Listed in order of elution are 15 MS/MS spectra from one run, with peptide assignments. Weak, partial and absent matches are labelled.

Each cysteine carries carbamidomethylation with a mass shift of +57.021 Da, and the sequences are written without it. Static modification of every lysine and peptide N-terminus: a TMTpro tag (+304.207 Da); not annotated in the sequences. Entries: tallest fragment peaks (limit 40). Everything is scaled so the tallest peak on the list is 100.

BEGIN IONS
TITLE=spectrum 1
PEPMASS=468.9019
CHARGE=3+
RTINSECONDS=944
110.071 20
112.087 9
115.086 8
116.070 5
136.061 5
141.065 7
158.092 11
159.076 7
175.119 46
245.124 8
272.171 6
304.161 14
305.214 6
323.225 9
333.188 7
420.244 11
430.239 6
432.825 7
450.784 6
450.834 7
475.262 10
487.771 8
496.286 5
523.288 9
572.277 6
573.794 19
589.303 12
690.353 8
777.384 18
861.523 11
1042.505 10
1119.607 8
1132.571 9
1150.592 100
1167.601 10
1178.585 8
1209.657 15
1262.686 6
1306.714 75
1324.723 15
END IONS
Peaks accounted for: {"175.119": "y1 +R", "333.188": "y3 +AS", "475.262": "y5 +AA", "589.303": "y6 +N", "690.353": "y7 +T", "777.384": "y8 +S", "572.277": "b8(2+)", "158.092": "y1-NH3", "245.124": "y2-NH3", "487.771": "b7-H3PO4(2+)", "523.288": "b8-H3PO4(2+)", "112.087": "imm. R-NH3", "305.214": "tag ion"}
Peptide call: S(ph)RSTNAAASR (probable, 95%)

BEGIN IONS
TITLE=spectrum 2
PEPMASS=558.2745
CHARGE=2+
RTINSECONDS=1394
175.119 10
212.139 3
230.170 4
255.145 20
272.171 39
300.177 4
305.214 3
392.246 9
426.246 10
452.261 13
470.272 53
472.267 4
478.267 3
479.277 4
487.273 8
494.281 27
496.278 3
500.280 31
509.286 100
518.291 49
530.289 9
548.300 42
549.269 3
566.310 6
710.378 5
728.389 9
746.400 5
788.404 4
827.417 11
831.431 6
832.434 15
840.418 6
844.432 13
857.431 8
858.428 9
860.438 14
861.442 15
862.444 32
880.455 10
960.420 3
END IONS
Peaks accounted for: {"175.119": "y1 +R", "272.171": "y2 +P", "470.272": "y4 +PT", "392.246": "b1 +S", "479.277": "b2 +S", "255.145": "y2-NH3", "452.261": "y4-H2O", "548.300": "b3-H3PO4", "746.400": "b5-H3PO4", "509.286": "precursor-H3PO4(2+)", "549.269": "precursor-H2O(2+)", "305.214": "tag ion"}
Peptide call: SSS(ph)PTPR (favoured, 70%); else SSSPT(ph)PR (outside chance, 25%)
Localization is not certain.

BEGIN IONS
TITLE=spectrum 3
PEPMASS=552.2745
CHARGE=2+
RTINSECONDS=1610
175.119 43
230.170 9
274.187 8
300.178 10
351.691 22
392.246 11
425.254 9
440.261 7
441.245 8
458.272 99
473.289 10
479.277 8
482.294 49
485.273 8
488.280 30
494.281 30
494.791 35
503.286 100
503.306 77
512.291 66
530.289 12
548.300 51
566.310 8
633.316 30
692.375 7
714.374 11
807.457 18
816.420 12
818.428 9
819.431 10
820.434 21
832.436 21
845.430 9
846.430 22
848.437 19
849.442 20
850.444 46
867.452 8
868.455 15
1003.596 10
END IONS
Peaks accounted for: {"175.119": "y1 +R", "274.187": "y2 +V", "458.272": "y4 +PS", "392.246": "b1 +S", "479.277": "b2 +S", "440.261": "y4-H2O", "441.245": "y4-NH3", "548.300": "b3-H3PO4", "503.286": "precursor-H3PO4(2+)"}
Peptide call: SSS(ph)PSVR (secure, 98%)

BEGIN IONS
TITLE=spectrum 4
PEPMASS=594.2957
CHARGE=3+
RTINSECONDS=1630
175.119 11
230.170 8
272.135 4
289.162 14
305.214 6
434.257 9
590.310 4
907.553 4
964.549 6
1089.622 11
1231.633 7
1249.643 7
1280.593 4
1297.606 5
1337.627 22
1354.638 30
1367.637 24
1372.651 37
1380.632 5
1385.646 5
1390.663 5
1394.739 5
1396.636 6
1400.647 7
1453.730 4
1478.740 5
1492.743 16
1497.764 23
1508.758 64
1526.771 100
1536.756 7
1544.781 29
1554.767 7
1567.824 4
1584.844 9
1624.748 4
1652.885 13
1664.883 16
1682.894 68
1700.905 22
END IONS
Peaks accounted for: {"175.119": "y1 +R", "289.162": "y2 +N", "964.549": "y5 +NKE", "434.257": "b1 +E", "272.135": "y2-NH3", "1249.643": "y8-H3PO4", "590.310": "b3-H3PO4", "1394.739": "b7-H3PO4", "305.214": "tag ion"}
Peptide call: ES(ph)SENKENR (uncertain, 60%); else ESS(ph)ENKENR (uncertain, 40%)
Localization is not certain.

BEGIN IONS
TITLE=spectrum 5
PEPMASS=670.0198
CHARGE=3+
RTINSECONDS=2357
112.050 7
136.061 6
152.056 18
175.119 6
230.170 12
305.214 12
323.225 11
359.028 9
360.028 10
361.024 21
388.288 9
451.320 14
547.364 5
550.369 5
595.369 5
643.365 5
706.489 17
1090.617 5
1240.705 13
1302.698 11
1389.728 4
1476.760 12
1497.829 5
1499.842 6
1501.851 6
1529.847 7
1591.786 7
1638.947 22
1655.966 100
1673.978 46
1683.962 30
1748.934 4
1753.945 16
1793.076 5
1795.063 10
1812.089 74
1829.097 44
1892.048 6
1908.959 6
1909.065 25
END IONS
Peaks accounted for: {"451.320": "y1 +K", "305.214": "tag ion"}
Peptide call: S(ph)RSKENS(ph)K (outside chance, 25%); else S(ph)RS(ph)KENSK (outside chance, 20%); else SRS(ph)KENS(ph)K (outside chance, 15%)
Localization is not certain.

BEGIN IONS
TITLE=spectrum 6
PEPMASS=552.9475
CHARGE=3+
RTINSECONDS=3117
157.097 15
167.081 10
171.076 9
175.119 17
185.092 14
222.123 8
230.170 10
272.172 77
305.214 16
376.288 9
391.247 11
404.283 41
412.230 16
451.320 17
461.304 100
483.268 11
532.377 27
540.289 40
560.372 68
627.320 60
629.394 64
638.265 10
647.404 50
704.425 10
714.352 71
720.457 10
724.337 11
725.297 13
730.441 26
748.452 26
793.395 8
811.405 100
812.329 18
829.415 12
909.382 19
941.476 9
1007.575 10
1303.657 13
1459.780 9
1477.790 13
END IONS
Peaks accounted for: {"175.119": "y1 +R", "272.172": "y2 +P", "638.265": "y6", "725.297": "y7 +S", "812.329": "y8 +S", "909.382": "y9 +P", "404.283": "b1 +V", "461.304": "b2 +G", "560.372": "b3 +V", "647.404": "b4 +S", "748.452": "b5 +T", "412.230": "y4-H3PO4", "483.268": "y5-H3PO4", "540.289": "y6-H3PO4", "627.320": "y7-H3PO4", "714.352": "y8-H3PO4", "811.405": "y9-H3PO4", "629.394": "b4-H2O", "730.441": "b5-H2O", "376.288": "a1", "532.377": "a3", "720.457": "a5", "157.097": "int GV", "167.081": "int PS-H2O", "185.092": "int PS", "305.214": "tag ion"}
Peptide call: VGVSTPSSGAAS(ph)PR (secure, 99%)

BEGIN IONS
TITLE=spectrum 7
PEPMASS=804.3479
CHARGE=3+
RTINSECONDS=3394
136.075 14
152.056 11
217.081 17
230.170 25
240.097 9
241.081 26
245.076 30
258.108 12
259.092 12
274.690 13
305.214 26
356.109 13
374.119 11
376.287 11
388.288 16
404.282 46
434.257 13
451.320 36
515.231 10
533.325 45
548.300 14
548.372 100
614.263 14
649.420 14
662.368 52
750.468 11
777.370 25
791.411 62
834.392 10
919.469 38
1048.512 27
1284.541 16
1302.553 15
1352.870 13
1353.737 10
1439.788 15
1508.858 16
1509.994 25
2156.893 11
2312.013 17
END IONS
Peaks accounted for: {"451.320": "y1 +K", "548.372": "y2 +P", "274.690": "y2(2+)", "649.420": "y3 +T", "750.468": "y4 +T", "548.300": "b3 +GAD", "777.370": "b5 +ND", "834.392": "b6 +G", "136.075": "imm. Y", "305.214": "tag ion"}
Peptide call: GADNDGS(ph)GSES(ph)GYTTPK (outside chance, 30%); else GADNDGS(ph)GS(ph)ESGYTTPK (outside chance, 20%); else GADNDGSGS(ph)ES(ph)GYTTPK (outside chance, 15%); else GADNDGS(ph)GSESGY(ph)TTPK (outside chance, 10%)
Localization is not certain.

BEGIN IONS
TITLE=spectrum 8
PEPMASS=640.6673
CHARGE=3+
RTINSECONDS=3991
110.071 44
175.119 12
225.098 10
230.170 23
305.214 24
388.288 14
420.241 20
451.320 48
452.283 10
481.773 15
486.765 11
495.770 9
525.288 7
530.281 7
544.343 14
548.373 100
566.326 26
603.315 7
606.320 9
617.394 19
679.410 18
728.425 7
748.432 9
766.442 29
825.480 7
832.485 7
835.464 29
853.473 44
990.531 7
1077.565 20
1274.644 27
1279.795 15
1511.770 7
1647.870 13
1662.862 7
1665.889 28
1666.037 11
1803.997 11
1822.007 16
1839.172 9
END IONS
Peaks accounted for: {"451.320": "y1 +K", "548.373": "y2 +P", "452.283": "b1 +F", "566.326": "b2 +N", "679.410": "b3 +L", "766.442": "b4 +S", "853.473": "b5 +S", "990.531": "b6 +H", "495.770": "b6(2+)", "1077.565": "b7 +S", "603.315": "b8(2+) +Q", "617.394": "y3-H3PO4", "832.485": "y5-H3PO4", "748.432": "b4-H2O", "835.464": "b5-H2O", "486.765": "b6-H2O(2+)", "530.281": "b7-H2O(2+)", "1274.644": "b9-H3PO4", "825.480": "a5", "225.098": "int SH", "110.071": "imm. H", "305.214": "tag ion"}
Peptide call: FNLSSHSQS(ph)PK (secure, 99%)

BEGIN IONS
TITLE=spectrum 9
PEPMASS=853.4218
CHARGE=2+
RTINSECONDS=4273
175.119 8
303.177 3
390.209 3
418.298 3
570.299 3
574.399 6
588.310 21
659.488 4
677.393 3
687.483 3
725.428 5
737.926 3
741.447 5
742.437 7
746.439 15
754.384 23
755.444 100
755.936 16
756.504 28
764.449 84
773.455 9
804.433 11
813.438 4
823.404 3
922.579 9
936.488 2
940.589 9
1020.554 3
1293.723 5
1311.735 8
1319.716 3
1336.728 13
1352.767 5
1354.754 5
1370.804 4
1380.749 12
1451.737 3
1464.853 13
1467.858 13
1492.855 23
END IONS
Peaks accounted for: {"175.119": "y1 +R", "303.177": "y2 +Q", "390.209": "y3 +S", "588.310": "y5 +PT", "418.298": "b1 +L", "574.399": "b2 +R", "687.483": "b3 +L", "570.299": "y5-H2O", "754.384": "y7-H3PO4", "756.504": "b4-H3PO4", "1020.554": "b6-H3PO4", "659.488": "a3", "804.433": "precursor-H3PO4(2+)"}
Peptide call: LRLS(ph)PS(ph)PTSQR (probable, 95%)

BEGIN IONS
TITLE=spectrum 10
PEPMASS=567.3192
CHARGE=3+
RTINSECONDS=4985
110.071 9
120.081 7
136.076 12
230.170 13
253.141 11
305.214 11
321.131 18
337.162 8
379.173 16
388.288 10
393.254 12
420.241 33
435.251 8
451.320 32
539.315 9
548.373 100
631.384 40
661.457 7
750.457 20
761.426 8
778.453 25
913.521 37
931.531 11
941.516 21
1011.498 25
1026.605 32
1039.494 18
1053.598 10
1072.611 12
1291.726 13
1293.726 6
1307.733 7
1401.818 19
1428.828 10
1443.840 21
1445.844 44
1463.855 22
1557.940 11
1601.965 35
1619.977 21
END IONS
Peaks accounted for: {"451.320": "y1 +K", "548.373": "y2 +P", "661.457": "y3 +L", "1039.494": "b5", "631.384": "b3-H3PO4", "778.453": "b4-H3PO4", "941.516": "b5-H3PO4", "1011.498": "a5", "120.081": "imm. F", "136.076": "imm. Y", "305.214": "tag ion"}
Peptide call: RTS(ph)FYLPK (favoured, 75%); else RT(ph)SFYLPK (outside chance, 25%)
Localization is not certain.

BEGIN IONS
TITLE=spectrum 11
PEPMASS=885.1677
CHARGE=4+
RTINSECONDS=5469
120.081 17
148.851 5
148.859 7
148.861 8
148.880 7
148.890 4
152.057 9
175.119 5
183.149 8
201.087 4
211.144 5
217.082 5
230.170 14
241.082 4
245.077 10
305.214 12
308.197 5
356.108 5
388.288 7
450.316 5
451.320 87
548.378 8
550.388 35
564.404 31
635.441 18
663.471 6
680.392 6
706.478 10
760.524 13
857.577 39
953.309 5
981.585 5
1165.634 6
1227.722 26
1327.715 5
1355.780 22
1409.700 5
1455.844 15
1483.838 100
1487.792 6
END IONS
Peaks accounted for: {"451.320": "y1 +K", "564.404": "y2 +L", "635.441": "y3 +A", "706.478": "y4 +A", "680.392": "b3 +FID", "1227.722": "b5 +KD", "1355.780": "b6 +Q", "1483.838": "b7 +Q", "1455.844": "a7", "201.087": "int AE", "217.082": "int ED-CO", "245.077": "int ED", "120.081": "imm. F", "305.214": "tag ion"}
Peptide call: FIDKDQQPS(ph)GS(ph)EGEDDDAEAALK (probable, 90%)

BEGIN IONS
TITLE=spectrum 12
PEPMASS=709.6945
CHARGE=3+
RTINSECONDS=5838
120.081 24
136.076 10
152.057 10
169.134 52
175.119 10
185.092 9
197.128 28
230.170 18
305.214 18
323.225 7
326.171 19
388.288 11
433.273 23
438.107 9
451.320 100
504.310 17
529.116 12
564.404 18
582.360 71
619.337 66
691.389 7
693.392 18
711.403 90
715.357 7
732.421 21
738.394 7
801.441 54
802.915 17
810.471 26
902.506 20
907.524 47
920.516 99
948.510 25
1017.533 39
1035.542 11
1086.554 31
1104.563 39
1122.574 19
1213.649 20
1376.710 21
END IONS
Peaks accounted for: {"451.320": "y1 +K", "582.360": "y2 +M", "711.403": "y3 +E", "810.471": "y4 +V", "907.524": "y5 +P", "433.273": "b1 +Q", "504.310": "b2 +A", "619.337": "b3 +D", "732.421": "b4 +L", "693.392": "y3-H2O", "801.441": "b5-H3PO4", "948.510": "b6-H3PO4", "1035.542": "b7-H3PO4", "1122.574": "b8-H3PO4", "169.134": "int PV-CO", "185.092": "int SP", "197.128": "int PV", "326.171": "int PVE", "120.081": "imm. F", "305.214": "tag ion"}
Peptide call: QADLS(ph)FSSPVEMK (probable, 85%); else QADLSFSS(ph)PVEMK (outside chance, 10%); else QADLSFS(ph)SPVEMK (outside chance, 5%)
Localization is not certain.

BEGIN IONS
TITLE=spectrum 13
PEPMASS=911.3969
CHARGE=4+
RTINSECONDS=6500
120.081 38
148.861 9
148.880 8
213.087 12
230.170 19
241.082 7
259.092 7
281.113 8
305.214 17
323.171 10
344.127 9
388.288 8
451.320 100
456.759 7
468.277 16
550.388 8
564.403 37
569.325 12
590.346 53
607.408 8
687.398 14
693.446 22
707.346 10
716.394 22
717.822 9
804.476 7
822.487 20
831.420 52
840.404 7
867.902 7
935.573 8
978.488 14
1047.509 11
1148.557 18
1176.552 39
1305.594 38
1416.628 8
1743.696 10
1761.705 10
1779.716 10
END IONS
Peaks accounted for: {"451.320": "y1 +K", "564.403": "y2 +L", "693.446": "y3 +E", "822.487": "y4 +E", "935.573": "y5 +L", "468.277": "b1 +Y", "569.325": "b2 +T", "716.394": "b3 +F", "831.420": "b4 +D", "978.488": "b5 +F", "804.476": "y4-H2O", "1047.509": "b6-H3PO4", "1176.552": "b7-H3PO4", "1305.594": "b8-H3PO4", "1779.716": "b12-H3PO4", "241.082": "int EE-H2O", "259.092": "int EE", "120.081": "imm. F", "305.214": "tag ion"}
Peptide call: YTFDFS(ph)EEEDDDAAAADDSNDLEELK (secure, 99%)

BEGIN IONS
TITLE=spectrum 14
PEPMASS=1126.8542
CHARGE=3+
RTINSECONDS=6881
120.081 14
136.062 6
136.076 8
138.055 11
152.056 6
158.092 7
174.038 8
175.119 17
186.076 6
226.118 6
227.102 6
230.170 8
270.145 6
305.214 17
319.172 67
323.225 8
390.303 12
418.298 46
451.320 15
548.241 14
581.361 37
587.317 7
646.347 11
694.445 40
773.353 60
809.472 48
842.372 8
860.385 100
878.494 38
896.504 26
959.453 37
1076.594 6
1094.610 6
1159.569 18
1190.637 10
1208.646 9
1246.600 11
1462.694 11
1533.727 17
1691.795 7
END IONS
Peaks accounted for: {"175.119": "y1 +R", "319.172": "y3 +GS", "548.241": "y6 +GGD", "773.353": "y8 +PQ", "860.385": "y9 +S", "959.453": "y10 +V", "1159.569": "y12 +SL", "1246.600": "y13 +S", "418.298": "b1 +I", "581.361": "b2 +Y", "694.445": "b3 +I", "809.472": "b4 +D", "896.504": "b5 +S", "1094.610": "b7 +PT", "1208.646": "b8 +N", "158.092": "y1-NH3", "842.372": "y9-H2O", "1462.694": "y15-H3PO4", "1533.727": "y16-H3PO4", "1691.795": "y18-H3PO4", "878.494": "b5-H2O", "1076.594": "b7-H2O", "1190.637": "b8-H2O", "390.303": "a1", "226.118": "int PQ", "120.081": "imm. F", "136.076": "imm. Y", "305.214": "tag ion"}
Peptide call: IYIDSPTNT(ph)SISAAS(ph)FSSLVSPQGGDGSR (uncertain, 55%); else IYIDSPTNTS(ph)ISAAS(ph)FSSLVSPQGGDGSR (outside chance, 25%); else IYIDSPTNT(ph)SISAASFS(ph)SLVSPQGGDGSR (outside chance, 5%)
Localization is not certain.

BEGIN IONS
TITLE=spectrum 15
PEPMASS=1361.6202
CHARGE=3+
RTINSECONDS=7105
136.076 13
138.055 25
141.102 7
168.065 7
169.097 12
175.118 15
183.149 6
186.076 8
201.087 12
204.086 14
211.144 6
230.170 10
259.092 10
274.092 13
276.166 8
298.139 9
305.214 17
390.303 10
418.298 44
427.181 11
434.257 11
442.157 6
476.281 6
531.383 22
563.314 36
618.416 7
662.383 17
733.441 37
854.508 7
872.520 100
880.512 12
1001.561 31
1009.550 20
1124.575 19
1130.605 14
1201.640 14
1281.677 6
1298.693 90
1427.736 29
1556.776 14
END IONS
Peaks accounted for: {"175.118": "y1 +R", "276.166": "y2 +T", "476.281": "y4 +SI", "563.314": "y5 +S", "662.383": "y6 +V", "872.520": "y8 +PL", "1001.561": "y9 +E", "1130.605": "y10 +E", "1201.640": "y11 +A", "1298.693": "y12 +P", "1427.736": "y13 +E", "1556.776": "y14 +E", "418.298": "b1 +L", "531.383": "b2 +I", "618.416": "b3 +S", "733.441": "b4 +D", "880.512": "b5 +F", "1009.550": "b6 +E", "1124.575": "b7 +D", "854.508": "y8-H2O", "1281.677": "y12-NH3", "390.303": "a1", "141.102": "int PA-CO", "169.097": "int PA", "183.149": "int PL-CO", "201.087": "int AE", "211.144": "int PL", "259.092": "int EE", "298.139": "int EPA", "427.181": "int EEPA", "136.076": "imm. Y", "305.214": "tag ion"}
Peptide call: LISDFEDT(ph)DGEGGAYTDNELEEPAEEPLVSSITR (favoured, 65%); else LISDFEDTDGEGGAYT(ph)DNELEEPAEEPLVSSITR (outside chance, 25%); else LISDFEDTDGEGGAY(ph)TDNELEEPAEEPLVSSITR (outside chance, 10%)
Localization is not certain.

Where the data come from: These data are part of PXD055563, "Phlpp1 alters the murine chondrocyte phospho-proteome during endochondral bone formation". The biological source of the sample is Mus musculus. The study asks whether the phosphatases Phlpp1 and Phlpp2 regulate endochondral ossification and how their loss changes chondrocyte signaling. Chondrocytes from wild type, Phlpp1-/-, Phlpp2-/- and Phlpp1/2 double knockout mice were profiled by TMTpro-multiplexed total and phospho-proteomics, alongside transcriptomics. Sample details: material: chondrocytes; extract: phosphopeptide enriched (Fe-NTA); fraction: 09. Proteins were cut into peptides with trypsin. Spectrometer: Orbitrap Fusion Lumos.